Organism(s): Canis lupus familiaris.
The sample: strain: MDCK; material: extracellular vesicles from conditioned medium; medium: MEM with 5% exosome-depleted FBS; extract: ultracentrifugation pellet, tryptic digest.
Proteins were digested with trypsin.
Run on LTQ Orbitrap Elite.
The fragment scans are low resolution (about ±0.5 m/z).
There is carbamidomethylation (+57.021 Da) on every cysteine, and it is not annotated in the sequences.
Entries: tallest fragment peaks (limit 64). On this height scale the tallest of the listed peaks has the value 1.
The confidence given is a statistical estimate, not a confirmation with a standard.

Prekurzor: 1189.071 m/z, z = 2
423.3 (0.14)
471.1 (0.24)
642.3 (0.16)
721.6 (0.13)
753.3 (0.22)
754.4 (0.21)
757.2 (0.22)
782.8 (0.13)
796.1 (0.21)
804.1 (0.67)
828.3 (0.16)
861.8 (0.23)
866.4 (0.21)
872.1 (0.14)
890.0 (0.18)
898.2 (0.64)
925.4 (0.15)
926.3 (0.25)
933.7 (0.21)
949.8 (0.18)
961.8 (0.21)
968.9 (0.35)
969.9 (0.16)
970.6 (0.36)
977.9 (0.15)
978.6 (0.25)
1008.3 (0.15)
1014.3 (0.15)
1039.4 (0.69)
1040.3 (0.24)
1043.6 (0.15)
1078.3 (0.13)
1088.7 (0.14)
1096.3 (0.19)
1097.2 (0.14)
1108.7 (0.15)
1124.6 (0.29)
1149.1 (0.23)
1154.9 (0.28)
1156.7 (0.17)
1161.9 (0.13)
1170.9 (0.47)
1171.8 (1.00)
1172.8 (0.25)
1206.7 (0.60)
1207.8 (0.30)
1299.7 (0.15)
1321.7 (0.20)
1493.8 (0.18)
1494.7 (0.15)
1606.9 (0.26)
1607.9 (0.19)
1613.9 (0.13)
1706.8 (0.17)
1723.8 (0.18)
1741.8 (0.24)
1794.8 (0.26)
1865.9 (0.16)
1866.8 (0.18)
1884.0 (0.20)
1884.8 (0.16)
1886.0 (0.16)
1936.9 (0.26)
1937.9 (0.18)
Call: EGNPEEDLTADRTNAQAAALYK
Estimated probability: 99%
Modified residues: none
Chemical formula: C99H157N29O39
Calculated monoisotopic mass: 2376.1193 Da
Backbone bonds with an ion: 12 of 21
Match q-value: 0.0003
Order taken from the database: N3-E5, T9-A10, R12-A15, L20-K22
What each peak is:
- b11, 1171.8
- b10-NH3 or y19 2+, 1039.4
- y15 2+, 804.1
- b17-H2O 2+, 898.2
- y11, 1206.7
- y11 iso1, 1207.8
- y21 2+, 1124.6
- b17-H2O, 1794.8
- y15, 1606.9
- b19-H2O, 1936.9
- b11 iso1, 1172.8
- y17 2+, 926.3
- b16, 1741.8
- y16 2+, 861.8
- b7-H2O, 753.3
- b8-H2O, 866.4
- b18, 1884.0
- y12, 1321.7
- y20 2+, 1096.3
- y15 iso1, 1607.9
- b16-H2O, 1723.8
- y14, 1493.8
- b18-H2O, 1865.9
- b18 iso1, 1884.8
- y14 iso1, 1494.7
- a12, 1299.7
- y3, 423.3
- b15, 1613.9